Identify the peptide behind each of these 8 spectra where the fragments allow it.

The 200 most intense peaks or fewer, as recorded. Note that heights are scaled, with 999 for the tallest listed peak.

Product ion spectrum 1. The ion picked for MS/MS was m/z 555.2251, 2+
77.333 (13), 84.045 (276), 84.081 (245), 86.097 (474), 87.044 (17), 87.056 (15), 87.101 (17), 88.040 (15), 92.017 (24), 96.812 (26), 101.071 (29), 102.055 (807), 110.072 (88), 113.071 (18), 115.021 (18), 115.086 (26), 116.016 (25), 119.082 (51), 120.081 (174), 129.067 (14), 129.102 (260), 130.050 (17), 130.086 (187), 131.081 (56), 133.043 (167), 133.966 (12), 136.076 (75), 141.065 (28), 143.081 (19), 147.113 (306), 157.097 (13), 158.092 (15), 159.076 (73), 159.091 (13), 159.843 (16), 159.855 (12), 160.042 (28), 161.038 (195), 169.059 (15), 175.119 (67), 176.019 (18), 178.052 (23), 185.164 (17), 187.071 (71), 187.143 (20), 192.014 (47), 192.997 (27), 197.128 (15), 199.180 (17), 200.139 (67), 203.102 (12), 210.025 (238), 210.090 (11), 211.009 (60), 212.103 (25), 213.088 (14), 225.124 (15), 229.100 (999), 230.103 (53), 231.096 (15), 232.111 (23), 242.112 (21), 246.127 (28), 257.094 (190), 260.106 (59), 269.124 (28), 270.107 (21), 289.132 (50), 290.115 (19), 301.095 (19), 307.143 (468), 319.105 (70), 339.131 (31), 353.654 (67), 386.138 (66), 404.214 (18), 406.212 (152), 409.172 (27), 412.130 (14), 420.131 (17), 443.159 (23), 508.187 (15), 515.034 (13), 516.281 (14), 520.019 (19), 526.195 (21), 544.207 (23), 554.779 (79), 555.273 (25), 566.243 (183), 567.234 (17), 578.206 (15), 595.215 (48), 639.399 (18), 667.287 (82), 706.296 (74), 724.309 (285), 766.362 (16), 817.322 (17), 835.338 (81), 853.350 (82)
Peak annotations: y1 +K 147.113 | y2 +C(cam) 307.143 | y3 +V 406.212 | y4 +C(cam) 566.243 | y5 +T 667.287 | y6 +G 724.309 | y7 +E 853.350 | b2 +C(pyrocam)I 257.094 | b3 +E 386.138 | b4 +G 443.159 | b5 +T 544.207 | y1-H2O 129.102 | y1-NH3 130.086 | y2-H2O 289.132 | y2-NH3 290.115 | y6-H2O 706.296 | y6-H2O^2 353.654 | y7-H2O 835.338 | b5-H2O 526.195 | a1 116.016 | a2 229.100 | int. GT-CO 131.081 | int. GT-H2O 141.065 | int. GT 159.076 | int. EG-H2O 169.059 | int. EG 187.071 | int. C(cam)V-CO 232.111 | int. C(cam)V 260.106 | int. GTC(cam)-H2O 301.095 | int. GTC(cam) 319.105 | E-H2O immonium 84.045 | K-NH3 immonium 84.081 | L/I immonium 86.097 | E immonium 102.055 | C(cam) immonium 133.043 | L/I immonium isotope 87.101 | a2 isotope 230.103
Peptide call: C(pyrocam)IEGTC(cam)VC(cam)K
How sure: likely, 75%
Runners-up: anything else [unlikely, 25%]

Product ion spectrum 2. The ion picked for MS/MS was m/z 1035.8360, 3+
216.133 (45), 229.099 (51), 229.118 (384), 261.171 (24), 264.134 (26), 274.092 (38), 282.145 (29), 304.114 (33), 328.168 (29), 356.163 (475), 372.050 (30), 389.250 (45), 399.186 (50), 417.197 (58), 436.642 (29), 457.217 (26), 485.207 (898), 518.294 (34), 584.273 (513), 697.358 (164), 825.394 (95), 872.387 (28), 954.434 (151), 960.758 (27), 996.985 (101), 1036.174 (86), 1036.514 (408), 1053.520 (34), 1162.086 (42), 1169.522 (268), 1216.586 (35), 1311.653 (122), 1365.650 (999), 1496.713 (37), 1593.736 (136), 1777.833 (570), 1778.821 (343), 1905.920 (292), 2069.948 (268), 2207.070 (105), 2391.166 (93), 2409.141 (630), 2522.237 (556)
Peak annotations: y3 +TLR 389.250 | y4 +E 518.294 | y6 +C(cam)F 825.394 | y7 +E 954.434 | y9 +SQ 1169.522 | y11 +PV 1365.650 | y13 +PM 1593.736 | y15 +PS 1777.833 | y16 +K 1905.920 | y17^2 +S 996.985 | y18^2 +L 1053.520 | y19 +T 2207.070 | y21 +SD 2409.141 | y22 +I 2522.237 | b3 +C(pyrocam)IV 356.163 | b4 +E 485.207 | b5 +V 584.273 | b6 +I 697.358 | y21-H2O 2391.166 | b12-NH3 1311.653 | a2 229.099 | a3 328.168 | int. SK 216.133 | int. VE 229.118 | int. PSP-H2O 264.134 | int. PSP 282.145 | int. SDT 304.114 | int. ISDT 417.197
Peptide call: C(pyrocam)IVEVISDTLSKPSPMPVSQEC(cam)FETLR
How sure: likely, 70%
Runners-up: anything else [unlikely, 30%]

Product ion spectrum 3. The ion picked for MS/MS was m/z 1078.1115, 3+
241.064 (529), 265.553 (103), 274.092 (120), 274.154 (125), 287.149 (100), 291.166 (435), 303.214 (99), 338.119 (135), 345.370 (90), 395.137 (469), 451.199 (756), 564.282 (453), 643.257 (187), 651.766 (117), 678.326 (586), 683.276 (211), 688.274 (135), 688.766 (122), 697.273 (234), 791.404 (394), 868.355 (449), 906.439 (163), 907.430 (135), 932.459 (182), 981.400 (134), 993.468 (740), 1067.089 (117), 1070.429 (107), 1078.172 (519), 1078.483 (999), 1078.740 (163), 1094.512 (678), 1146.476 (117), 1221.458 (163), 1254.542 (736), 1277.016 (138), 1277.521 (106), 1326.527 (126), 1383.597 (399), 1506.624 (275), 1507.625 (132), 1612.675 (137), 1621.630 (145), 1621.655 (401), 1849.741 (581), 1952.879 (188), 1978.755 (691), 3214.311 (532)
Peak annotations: y3 +GSK 291.166 | y4 +C(cam) 451.199 | y5 +L 564.282 | y6 +N 678.326 | y7 +I 791.404 | y8 +D 906.439 | y9 +S 993.468 | y10 +T 1094.512 | y11 +C(cam) 1254.542 | y12 +E 1383.597 | b2 +C(pyrocam)P 241.064 | b3 +P 338.119 | b4 +G 395.137 | b6 +FT 643.257 | b10 1146.476 | b12^2 +SC(cam) 697.273 | b13 +I 1506.624 | b14 +D 1621.655 | b15^2 +N 868.355 | b16 +N 1849.741 | b17 +E 1978.755 | b21^2 1221.458 | b12-H2O^2 688.274 | b12-NH3^2 688.766 | b17-NH3^2 981.400 | b23-NH3^2 1326.527 | b13 isotope 1507.625
Peptide call: C(pyrocam)PPGFTQHHTSC(cam)IDNNEC(cam)TSDINLC(cam)GSK
How sure: likely, 75%
Runners-up: anything else [unlikely, 25%]

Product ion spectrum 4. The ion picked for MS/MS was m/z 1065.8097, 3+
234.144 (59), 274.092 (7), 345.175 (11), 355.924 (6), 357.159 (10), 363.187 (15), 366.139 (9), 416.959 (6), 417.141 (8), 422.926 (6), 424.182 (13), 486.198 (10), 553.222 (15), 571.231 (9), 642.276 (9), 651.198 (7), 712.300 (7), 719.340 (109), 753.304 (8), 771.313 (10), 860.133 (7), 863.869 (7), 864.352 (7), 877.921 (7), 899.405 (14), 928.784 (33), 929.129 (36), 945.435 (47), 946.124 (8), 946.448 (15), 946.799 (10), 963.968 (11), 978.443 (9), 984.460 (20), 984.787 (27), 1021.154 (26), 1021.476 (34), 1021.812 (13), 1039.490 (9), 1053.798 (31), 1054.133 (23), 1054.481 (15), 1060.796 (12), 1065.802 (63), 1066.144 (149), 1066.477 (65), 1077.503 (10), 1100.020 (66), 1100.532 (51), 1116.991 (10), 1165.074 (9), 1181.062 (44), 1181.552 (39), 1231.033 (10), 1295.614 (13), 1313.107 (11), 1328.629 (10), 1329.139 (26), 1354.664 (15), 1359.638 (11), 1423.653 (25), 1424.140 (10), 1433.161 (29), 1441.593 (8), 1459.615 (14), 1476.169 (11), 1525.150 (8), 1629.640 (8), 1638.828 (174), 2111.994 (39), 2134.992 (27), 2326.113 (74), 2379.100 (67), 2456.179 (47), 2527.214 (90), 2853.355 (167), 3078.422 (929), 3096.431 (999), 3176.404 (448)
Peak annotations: y2 +SK 234.144 | y3 +E 363.187 | y6 +PMQ 719.340 | y8 +PE 945.435 | y12 1354.664 | y15 +GAR 1638.828 | y20 2111.994 | y21^2 +S 1100.020 | y23 +EK 2456.179 | y24 +A 2527.214 | y25^2 +E 1328.629 | y26^3 +K 928.784 | y27^2 +S(ph) 1476.169 | b28^2 1525.150 | y3-H2O 345.175 | y27-H3PO4 2853.355 | b5-H2O 651.198 | b6-H3PO4 642.276 | b7-H3PO4 771.313 | b8-H3PO4 899.405 | b14-H3PO4 1459.615 | b21-H2O^2 1116.991 | b23-H3PO4 2379.100 | int. PMQ 357.159 | int. EPMQ 486.198 | int. PEPMQE 712.300 | y25^2 isotope 1329.139
Peptide call: EDS(ph)KEAEKSGEATDGARPQALPEPMQESK
How sure: likely, 80%
Runners-up: anything else [unlikely, 20%]

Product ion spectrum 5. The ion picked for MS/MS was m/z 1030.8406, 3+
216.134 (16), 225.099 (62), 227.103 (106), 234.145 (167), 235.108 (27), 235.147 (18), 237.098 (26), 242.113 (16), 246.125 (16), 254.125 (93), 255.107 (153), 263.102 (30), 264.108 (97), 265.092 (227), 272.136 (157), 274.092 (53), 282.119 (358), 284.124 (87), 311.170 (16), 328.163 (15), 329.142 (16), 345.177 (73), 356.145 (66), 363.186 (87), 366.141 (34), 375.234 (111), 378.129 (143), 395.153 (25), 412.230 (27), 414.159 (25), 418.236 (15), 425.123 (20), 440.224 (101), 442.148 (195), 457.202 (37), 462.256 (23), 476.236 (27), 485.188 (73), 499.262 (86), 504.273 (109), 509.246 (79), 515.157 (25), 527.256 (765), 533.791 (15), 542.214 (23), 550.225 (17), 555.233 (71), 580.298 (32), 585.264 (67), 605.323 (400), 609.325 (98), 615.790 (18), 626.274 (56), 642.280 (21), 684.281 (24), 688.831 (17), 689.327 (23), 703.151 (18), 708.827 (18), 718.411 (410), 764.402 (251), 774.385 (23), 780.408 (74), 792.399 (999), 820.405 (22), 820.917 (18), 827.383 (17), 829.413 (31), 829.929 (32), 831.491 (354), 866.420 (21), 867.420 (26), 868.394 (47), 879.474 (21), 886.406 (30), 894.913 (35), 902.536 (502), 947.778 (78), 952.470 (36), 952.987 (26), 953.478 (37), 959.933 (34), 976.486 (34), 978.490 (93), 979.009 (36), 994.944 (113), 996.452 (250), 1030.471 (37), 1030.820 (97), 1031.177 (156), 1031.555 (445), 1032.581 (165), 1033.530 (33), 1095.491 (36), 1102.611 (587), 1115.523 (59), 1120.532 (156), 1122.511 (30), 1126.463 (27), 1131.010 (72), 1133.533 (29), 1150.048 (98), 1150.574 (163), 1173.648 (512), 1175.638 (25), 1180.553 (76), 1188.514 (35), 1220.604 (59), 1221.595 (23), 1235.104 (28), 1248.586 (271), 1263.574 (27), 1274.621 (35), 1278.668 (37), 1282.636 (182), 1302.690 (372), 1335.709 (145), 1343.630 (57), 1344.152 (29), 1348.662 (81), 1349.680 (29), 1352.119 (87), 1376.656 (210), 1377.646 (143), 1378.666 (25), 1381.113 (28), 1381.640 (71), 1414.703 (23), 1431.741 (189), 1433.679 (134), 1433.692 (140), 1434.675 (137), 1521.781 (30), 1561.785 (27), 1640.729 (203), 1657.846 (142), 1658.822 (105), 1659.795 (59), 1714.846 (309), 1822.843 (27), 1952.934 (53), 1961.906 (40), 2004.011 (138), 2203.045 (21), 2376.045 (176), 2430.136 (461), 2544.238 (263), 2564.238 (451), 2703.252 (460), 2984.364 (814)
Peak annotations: y3 +TVR 375.234 | y4 +E 504.273 | y5 +T 605.323 | y6 +L 718.411 | y7 +L 831.491 | y8 +A 902.536 | y10 +AE 1102.611 | y11 +A 1173.648 | y12 +E 1302.690 | y13 +E 1431.741 | y15 +PE 1657.846 | y15^2 829.413 | y16 +G 1714.846 | y22^2 1150.048 | y25 +PPA 2564.238 | y25^2 1282.636 | b2 +DR 272.136 | b4 +PA 440.224 | b5 +S 527.256 | b8 +PPA 792.399 | b10 +PS 976.486 | b12 +GS 1120.532 | b13 +Q 1248.586 | b14 +Q 1376.656 | b14^2 688.831 | b15 +G 1433.679 | b17 +PE 1659.795 | b18^2 +E 894.913 | b20^2 +EA 994.944 | y13-NH3 1414.703 | y15-H2O^2 820.405 | y15-NH3^2 820.917 | y18-H2O 1952.934 | b2-H2O 254.125 | b2-NH3 255.107 | b5-H2O 509.246 | b8-H2O 774.385 | b13-H2O^2 615.790 | b15-NH3^2 708.827 | b18-NH3^2 886.406 | a4 412.230 | a5 499.262 | a8 764.402 | a13 1220.604 | a14 1348.662 | int. PE 227.103 | int. PSG 242.113 | int. GPE 284.124 | int. PEE 356.145 | int. PSGSQ 457.202 | int. PEEE 485.188 | int. PSGSQQ 585.264 | b14^2 isotope 689.327 | b15 isotope 1434.675
Peptide call: DRPASPPAPSGSQQGPEEEAAEALLTETVR
How sure: confident, 99%

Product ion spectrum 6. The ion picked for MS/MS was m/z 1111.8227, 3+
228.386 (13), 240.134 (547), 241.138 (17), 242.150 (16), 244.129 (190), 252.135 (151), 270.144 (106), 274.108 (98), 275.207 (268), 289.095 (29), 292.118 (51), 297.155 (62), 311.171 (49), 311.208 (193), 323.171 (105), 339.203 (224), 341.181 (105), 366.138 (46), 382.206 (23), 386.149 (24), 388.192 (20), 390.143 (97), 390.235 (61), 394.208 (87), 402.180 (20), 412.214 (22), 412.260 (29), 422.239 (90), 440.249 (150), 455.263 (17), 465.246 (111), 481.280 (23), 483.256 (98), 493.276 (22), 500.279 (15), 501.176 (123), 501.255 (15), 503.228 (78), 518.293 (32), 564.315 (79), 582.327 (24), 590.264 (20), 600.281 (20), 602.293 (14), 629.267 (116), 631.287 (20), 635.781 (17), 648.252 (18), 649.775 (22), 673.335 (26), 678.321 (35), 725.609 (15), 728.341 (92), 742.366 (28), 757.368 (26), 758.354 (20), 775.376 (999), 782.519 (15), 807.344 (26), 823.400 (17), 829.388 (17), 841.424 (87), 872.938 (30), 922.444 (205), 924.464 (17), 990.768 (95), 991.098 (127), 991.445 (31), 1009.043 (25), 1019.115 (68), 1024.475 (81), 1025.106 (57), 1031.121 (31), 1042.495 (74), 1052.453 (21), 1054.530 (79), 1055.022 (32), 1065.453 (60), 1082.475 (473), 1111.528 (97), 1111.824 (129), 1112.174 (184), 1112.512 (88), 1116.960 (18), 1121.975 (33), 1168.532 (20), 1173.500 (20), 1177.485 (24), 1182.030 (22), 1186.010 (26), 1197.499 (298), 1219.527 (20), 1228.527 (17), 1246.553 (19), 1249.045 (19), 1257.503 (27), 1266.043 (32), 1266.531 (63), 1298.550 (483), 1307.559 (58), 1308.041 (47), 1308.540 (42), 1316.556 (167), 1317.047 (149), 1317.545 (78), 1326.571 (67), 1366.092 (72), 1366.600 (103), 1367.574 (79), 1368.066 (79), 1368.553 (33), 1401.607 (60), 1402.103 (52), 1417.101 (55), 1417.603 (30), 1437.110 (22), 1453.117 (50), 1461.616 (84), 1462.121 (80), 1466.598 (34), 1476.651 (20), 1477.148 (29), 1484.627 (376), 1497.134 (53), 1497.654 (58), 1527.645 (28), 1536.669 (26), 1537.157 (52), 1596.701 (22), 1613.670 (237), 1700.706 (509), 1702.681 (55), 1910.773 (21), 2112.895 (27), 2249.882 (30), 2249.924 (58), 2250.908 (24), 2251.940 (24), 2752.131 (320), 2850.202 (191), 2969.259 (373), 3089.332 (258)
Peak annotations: no assignments
Peptide call: unknown

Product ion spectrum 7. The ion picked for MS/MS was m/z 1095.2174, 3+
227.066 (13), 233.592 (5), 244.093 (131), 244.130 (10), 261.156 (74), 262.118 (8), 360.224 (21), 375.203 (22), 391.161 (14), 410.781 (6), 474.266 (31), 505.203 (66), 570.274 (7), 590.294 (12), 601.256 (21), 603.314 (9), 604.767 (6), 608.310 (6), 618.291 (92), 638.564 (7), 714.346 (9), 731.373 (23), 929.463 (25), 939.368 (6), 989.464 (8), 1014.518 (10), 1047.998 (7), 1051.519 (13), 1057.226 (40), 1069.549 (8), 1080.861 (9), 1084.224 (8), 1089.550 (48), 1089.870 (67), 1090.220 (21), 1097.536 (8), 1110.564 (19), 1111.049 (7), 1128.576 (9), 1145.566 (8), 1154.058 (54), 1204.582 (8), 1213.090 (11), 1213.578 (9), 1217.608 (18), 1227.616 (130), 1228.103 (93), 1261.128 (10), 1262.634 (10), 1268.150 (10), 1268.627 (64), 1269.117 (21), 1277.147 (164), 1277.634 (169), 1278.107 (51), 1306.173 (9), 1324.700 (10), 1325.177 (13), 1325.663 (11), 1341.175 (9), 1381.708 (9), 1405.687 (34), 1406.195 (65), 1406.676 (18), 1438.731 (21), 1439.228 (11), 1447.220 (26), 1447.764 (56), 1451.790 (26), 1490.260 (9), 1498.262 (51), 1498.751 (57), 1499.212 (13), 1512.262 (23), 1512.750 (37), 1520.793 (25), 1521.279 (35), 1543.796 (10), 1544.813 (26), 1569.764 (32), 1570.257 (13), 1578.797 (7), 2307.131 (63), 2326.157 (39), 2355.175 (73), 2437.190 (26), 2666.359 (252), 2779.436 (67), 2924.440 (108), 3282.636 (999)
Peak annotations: y2 +NK 261.156 | y3 +V 360.224 | y4 +N 474.266 | y5 +E 603.314 | y9 929.463 | y20^2 1110.564 | y21 +S 2307.131 | y21^2 1154.058 | y22^2 +F 1227.616 | y23^2 +V 1277.147 | y24 +I 2666.359 | y25 +L 2779.436 | y27^2 +FN 1520.793 | b2 +DQ 244.093 | b3 +F 391.161 | b4 +N 505.203 | b5 +L 618.291 | b6 +I 731.373 | b19^2 1128.576 | b20 +V 2355.175 | b24^2 1341.175 | b25^2 +E 1405.687 | b26 +N 2924.440 | b27^2 +V 1512.262 | y2-NH3 244.130 | y19-NH3^2 1051.519 | y21-NH3^2 1145.566 | y22-NH3 2437.190 | y23-H2O^2 1268.150 | y23-NH3^2 1268.627 | y24-NH3^2 1325.177 | y25-NH3^2 1381.708 | y26-NH3^2 1438.731 | b2-NH3 227.066 | b5-NH3 601.256 | b6-NH3 714.346 | b21-H2O^2 1217.608 | a5 590.294 | p-NH3^3 1089.550 | int. FN 262.118 | int. FNL 375.203 | b25^2 isotope 1406.195 | y26-NH3^2 isotope 1439.228
Peptide call: DQFNLIVFSTEATQWRPSLVPASAENVNK and a sodium ion in place of a proton (+21.982 Da), position not fixed by the fragments
How sure: possible, 40%
Runners-up: anything else [possible, 60%]

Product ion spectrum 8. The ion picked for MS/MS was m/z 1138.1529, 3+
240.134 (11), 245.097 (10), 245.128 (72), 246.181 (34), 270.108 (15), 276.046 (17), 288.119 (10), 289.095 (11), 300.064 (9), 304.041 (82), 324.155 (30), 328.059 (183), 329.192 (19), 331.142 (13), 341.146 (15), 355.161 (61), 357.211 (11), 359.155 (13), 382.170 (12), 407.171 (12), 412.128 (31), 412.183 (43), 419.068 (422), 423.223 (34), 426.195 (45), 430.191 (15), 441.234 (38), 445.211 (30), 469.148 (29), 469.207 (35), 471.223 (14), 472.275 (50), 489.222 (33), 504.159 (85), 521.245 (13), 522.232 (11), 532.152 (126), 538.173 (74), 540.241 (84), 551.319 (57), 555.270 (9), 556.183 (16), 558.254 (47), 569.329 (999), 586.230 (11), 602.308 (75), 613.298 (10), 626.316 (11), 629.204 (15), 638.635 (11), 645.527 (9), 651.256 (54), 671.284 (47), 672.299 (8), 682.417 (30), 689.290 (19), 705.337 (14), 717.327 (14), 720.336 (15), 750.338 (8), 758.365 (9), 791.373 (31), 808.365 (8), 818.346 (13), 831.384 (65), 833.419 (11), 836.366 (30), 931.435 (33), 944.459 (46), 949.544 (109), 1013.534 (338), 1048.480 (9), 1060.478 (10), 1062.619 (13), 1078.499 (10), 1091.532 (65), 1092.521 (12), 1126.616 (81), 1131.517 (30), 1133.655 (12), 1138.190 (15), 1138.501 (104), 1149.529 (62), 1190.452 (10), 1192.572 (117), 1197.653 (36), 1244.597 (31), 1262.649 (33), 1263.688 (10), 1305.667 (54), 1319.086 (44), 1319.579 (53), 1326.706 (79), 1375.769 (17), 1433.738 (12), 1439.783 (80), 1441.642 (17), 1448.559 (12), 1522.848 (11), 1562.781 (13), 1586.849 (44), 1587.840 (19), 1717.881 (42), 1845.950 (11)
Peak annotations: y3 +GPR 329.192 | y4 +C(cam) 489.222 | y5 +L 602.308 | y6 +D 717.327 | y7 +N 831.384 | y8 +I 944.459 | y9 +F 1091.532 | y10 +T 1192.572 | y11 +L 1305.667 | y12 +K 1433.738 | y13 +E 1562.781 | y22^2 1319.086 | b2 +C(pyrocam)C(cam) 304.041 | b3 +D 419.068 | b4 +L 532.152 | b5 +P 629.204 | a2 276.046 | a4 504.159 | int. LC(cam)G 331.142 | int. PEQ 355.161 | int. PEQA 426.195 | int. PFPE 471.223 | int. EKLT 472.275 | int. PEQAC(cam) 586.230 | y22^2 isotope 1319.579
Peptide call: C(pyrocam)C(cam)DLPFPEQAC(cam)C(cam)AEEEKLTFINDLC(cam)GPR
How sure: probable, 90%

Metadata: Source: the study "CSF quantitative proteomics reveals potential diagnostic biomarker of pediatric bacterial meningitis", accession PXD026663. Taxon: Homo sapiens. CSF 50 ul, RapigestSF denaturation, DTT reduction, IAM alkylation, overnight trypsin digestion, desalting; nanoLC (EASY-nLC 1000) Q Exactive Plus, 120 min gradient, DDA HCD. The protease used was trypsin. Charge deconvolution was applied to those fragments whose charge was readable.